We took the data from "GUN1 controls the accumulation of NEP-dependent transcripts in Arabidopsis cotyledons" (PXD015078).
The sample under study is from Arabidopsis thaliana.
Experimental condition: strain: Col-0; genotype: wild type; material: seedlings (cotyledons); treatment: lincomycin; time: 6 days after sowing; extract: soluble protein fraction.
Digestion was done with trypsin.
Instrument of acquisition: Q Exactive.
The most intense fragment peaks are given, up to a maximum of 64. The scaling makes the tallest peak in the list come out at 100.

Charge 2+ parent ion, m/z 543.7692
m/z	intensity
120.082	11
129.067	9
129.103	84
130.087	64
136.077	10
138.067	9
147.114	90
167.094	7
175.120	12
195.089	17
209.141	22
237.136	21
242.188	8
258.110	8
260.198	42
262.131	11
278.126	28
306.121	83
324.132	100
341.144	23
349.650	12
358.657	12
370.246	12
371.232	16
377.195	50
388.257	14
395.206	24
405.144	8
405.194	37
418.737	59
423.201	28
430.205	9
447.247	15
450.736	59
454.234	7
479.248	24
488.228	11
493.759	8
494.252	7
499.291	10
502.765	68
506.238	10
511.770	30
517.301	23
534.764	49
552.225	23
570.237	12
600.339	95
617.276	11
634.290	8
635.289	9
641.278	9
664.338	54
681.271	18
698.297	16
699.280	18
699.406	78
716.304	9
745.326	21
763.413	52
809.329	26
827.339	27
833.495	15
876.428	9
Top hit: EGHVM[+15.9949]EQLK (prob. 99%)
Mods: oxidation on M5 | Calculated monoisotopic mass: 1085.5175 Da | Precursor mass error: +5.8 ppm | Intensity explained: 78% | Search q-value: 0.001 | Precursor neutral mass: 1085.524 Da | Cleavage: one end was not made by the enzyme | Order not shown by the fragments: none
Fragment annotation: 129.103 = y1-H2O, 130.087 = y1-NH3, 147.114 = y1, 167.094 = GH-CO internal, 195.089 = GH internal, 209.141 = HV-CO internal, 237.136 = HV internal, 242.188 = y2-H2O, 258.110 = EQ internal, 260.198 = y2, 306.121 = b3-H2O, 324.132 = b3, 370.246 = y3-H2O, 371.232 = y3-NH3, 388.257 = y3, 395.206 = a4, 405.144 = M[+15.9949]EQ internal, 405.194 = b4-H2O, 418.737 = y7-CH4SO(2+), 423.201 = b4, 447.247 = y8-CH4SO(2+), 450.736 = y7(2+), 479.248 = y8(2+), 499.291 = y4-H2O, 506.238 = b5-CH4SO, 511.770 = parent-CH4SO(2+), 517.301 = y4, 534.764 = parent-H2O(2+), 552.225 = b5-H2O, 570.237 = b5, 600.339 = y5-CH4SO, 664.338 = y5, 681.271 = b6-H2O, 699.280 = b6, 699.406 = y6-CH4SO, 763.413 = y6, 809.329 = b7-H2O, 827.339 = b7, 876.428 = b8-CH4SO